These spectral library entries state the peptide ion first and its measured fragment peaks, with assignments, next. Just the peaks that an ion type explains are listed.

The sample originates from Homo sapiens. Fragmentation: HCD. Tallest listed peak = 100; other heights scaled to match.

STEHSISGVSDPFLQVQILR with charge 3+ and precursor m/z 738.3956
120.082 <5> <Imm-F>
175.120 <24> <y(1)+>
203.068 <4> <SD internal>
217.135 <17> <PF-CO internal>
242.152 <8> <LQ internal>
245.130 <14> <PF internal>
288.205 <21> <y(2)+>
358.215 <6> <PFL internal>
360.158 <4> <DPF internal>
378.743 <3> <y(6)++>
401.290 <23> <y(3)+>
435.285 <11> <y(7)++>
449.720 <10> <b(9)++>
455.193 <3> <b(4)+>
486.275 <8> <PFLQ internal>
529.350 <49> <y(4)+>
541.745 <8> <b(11)-H2O++>
548.833 <7> <y(9)-NH3++>
550.750 <15> <b(11)++>
557.347 <100> <y(9)++>
590.269 <5> <b(12)-H2O++>
599.277 <23> <b(12)++>
614.861 <8> <y(10)++>
628.420 <56> <y(5)+>
637.298 <8> <b(6)-H2O+>
655.308 <9> <b(6)+>
663.805 <5> <b(13)-H2O++>
672.812 <21> <b(13)++>
720.348 <4> <b(14)-H2O++>
729.355 <18> <b(14)++>
732.726 <6> <precursor-NH3+++>
742.342 <8> <b(7)+>
756.478 <86> <y(6)+>
781.352 <5> <b(8)-H2O+>
784.375 <3> <b(15)-H2O++>
793.384 <10> <b(15)++>
799.365 <11> <b(8)+>
842.920 <10> <b(16)++>
869.563 <38> <y(7)+>
898.433 <24> <b(9)+>
906.955 <4> <b(17)++>
963.491 <5> <b(18)++>
967.464 <5> <b(10)-H2O+>
985.466 <9> <b(10)+>
1016.635 <14> <y(8)+>
1082.483 <9> <b(11)-H2O+>
1100.494 <58> <b(11)+>
1113.688 <28> <y(9)+>
1344.617 <12> <b(13)+>
1457.706 <4> <b(14)+>
Assignment confidence: 99%

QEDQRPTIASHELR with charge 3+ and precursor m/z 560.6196
110.072 <3> <Imm-H>
175.119 <7> <y(1)+>
230.113 <4> <a(2)+>
240.097 <3> <b(2)-H2O+>
241.081 <5> <b(2)-NH3+>
244.092 <1> <DQ internal>
258.108 <3> <b(2)+>
277.656 <5> <y(4)++>
288.203 <30> <y(2)+>
320.147 <2> <b(5)-H2O++>
321.172 <6> <y(5)++>
355.124 <14> <b(3)-H2O+>
356.691 <4> <y(6)++>
373.136 <2> <b(3)+>
417.245 <8> <y(3)+>
419.195 <2> <b(7)-H2O++>
419.692 <2> <b(7)-NH3++>
436.576 <5> <y(11)+++>
467.226 <1> <SHEL internal>
484.166 <1> <b(4)-NH3+>
511.752 <1> <b(9)-NH3++>
512.286 <2> <y(9)++>
554.305 <11> <y(4)+>
554.616 <51> <precursor-H2O+++>
554.948 <100> <precursor-NH3+++>
590.335 <3> <y(10)++>
623.322 <2> <y(5)-H2O+>
623.795 <2> <b(11)-NH3++>
640.268 <6> <b(5)-NH3+>
641.339 <21> <y(5)+>
645.851 <2> <y(11)-NH3++>
654.362 <17> <y(11)++>
687.822 <7> <b(12)-H2O++>
688.321 <8> <b(12)-NH3++>
696.832 <2> <b(12)++>
711.876 <11> <y(12)++>
712.374 <30> <y(6)+>
776.396 <4> <y(13)++>
825.456 <2> <y(7)+>
838.369 <10> <b(7)-NH3+>
951.451 <6> <b(8)-NH3+>
1022.490 <4> <b(9)-NH3+>
1109.518 <3> <b(10)-NH3+>
Assignment confidence: 99%

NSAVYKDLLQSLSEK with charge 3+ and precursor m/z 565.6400
129.102 <60> <y(1)-H2O+>
130.086 <15> <y(1)-NH3+>
136.075 <33> <Imm-Y>
147.112 <23> <y(1)+>
174.087 <46> <a(2)+>
183.113 <9> <SL-H2O internal>
201.122 <14> <SL internal>
202.082 <100> <b(2)+>
255.108 <12> <b(3)-H2O+>
256.092 <10> <b(3)-NH3+>
258.143 <11> <y(2)-H2O+>
273.118 <66> <b(3)+>
292.165 <13> <YK internal>
355.163 <12> <b(4)-NH3+>
363.188 <18> <y(3)+>
476.271 <17> <y(4)+>
563.302 <80> <y(5)+>
662.362 <17> <y(11)++>
674.335 <14> <y(6)-NH3+>
691.362 <96> <y(6)+>
711.895 <44> <y(12)++>
747.419 <21> <y(13)++>
804.444 <39> <y(7)+>
1032.556 <22> <y(9)+>
Assignment confidence: 90%

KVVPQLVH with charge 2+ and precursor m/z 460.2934
110.072 <13> <Imm-H>
156.078 <74> <y(1)+>
200.177 <3> <a(2)+>
210.162 <6> <b(2)-H2O+>
211.146 <11> <b(2)-NH3+>
226.120 <7> <PQ internal>
228.172 <14> <b(2)+>
255.147 <14> <y(2)+>
297.176 <3> <y(5)++>
299.246 <8> <a(3)+>
309.231 <13> <b(3)-H2O+>
310.211 <7> <b(3)-NH3+>
327.242 <38> <b(3)+>
339.206 <17> <PQL internal>
346.712 <3> <y(6)++>
368.232 <7> <y(3)+>
438.274 <28> <VPQL internal>
451.289 <3> <precursor-H2O++>
451.781 <28> <precursor-NH3++>
496.293 <1> <y(4)+>
552.356 <3> <b(5)+>
593.345 <100> <y(5)+>
665.442 <9> <b(6)+>
692.417 <44> <y(6)+>
736.512 <3> <a(7)+>
747.488 <3> <b(7)-NH3+>
764.509 <28> <b(7)+>
791.484 <22> <y(7)+>
Assignment confidence: 99%